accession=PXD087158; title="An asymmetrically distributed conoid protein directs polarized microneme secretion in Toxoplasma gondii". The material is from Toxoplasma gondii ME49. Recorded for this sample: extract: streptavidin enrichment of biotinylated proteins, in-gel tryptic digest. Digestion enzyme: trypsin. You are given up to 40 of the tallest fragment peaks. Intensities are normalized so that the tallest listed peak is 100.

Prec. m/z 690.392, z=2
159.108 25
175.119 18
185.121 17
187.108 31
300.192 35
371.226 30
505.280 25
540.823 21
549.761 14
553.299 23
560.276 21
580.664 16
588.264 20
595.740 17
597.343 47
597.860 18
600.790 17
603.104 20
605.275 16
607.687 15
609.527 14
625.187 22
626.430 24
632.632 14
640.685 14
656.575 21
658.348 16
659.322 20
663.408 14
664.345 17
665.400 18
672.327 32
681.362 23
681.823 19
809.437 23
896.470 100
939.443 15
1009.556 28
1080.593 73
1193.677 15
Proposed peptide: SVIALSQQQHIR [99%]
Elemental formula: C59H102N20O18
Monoisotopic mass: 1378.7681 Da
Explained intensity: 44%
Backbone bonds with an ion: 6 of 11
Fragment annotation: 175.119 y1; 809.437 y6; 896.470 y7; 1009.556 y8; 505.280 y8++; 1080.593 y9; 1193.677 y10; 597.343 y10++; 187.108 b2; 300.192 b3; 371.226 b4